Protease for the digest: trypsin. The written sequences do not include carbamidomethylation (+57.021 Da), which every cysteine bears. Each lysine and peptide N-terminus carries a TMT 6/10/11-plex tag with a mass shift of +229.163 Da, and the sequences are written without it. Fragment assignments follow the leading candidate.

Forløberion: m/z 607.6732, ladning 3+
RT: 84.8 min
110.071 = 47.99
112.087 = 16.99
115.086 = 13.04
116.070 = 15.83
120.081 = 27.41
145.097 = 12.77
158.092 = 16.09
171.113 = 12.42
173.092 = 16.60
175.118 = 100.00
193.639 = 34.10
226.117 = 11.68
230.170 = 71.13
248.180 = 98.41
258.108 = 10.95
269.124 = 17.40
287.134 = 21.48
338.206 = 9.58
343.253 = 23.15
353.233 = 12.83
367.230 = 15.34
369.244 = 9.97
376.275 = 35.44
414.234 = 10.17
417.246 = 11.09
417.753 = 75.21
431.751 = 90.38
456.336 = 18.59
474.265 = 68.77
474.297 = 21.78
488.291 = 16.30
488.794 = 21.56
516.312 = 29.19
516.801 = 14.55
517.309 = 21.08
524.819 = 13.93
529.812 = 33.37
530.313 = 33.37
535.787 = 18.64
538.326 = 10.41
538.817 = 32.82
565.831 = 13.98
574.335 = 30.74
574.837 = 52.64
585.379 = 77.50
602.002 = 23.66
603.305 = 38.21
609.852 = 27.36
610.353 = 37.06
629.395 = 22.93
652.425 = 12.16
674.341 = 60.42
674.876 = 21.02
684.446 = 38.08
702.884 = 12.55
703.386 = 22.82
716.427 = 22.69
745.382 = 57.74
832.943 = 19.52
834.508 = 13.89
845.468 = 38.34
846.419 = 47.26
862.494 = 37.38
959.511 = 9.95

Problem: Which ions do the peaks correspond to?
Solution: 175.118 y1+ +R, 417.246 y3+ +LE, 474.265 y4+ +G, 603.305 y5+ +E, 674.341 y6+ +A, 745.382 y7+ +A, 846.419 y8+ +T, 959.511 y9+ +L, 193.639 b1++ +R, 367.230 b4++ +FLS, 862.494 b5+ +E, 431.751 b5++, 488.291 b6++ +L, 538.817 b7++ +T, 574.335 b8++ +A, 609.852 b9++ +A, 702.884 b11++ +EG, 158.092 y1-NH3+, 287.134 y2-NH3+, 516.312 b2-NH3+, 629.395 b3-NH3+, 716.427 b4-NH3+, 845.468 b5-NH3+, 529.812 b7-H2O++, 602.002 prec-NH3+++, 145.097 internal TA-CO, 171.113 internal GL, 173.092 internal TA, 258.108 internal AEG, 112.087 Imm-R-NH3, 120.081 Imm-F, 230.170 intact tag, 530.313 b7-H2O++ M+1, 610.353 b9++ M+1

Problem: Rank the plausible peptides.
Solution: RFLSELTAAEGLER
Probability correct: 99%
Alternatives: none found

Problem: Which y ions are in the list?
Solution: y1, y3, y4, y5, y6, y7, y8 and y9.

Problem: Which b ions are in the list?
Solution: b1, b4, b5, b6, b7, b8, b9 and b11.

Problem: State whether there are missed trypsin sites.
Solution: 1 skipped, after R1.

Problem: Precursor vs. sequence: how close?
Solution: Theoretical m/z = 607.6738, thus error = -0.9 ppm.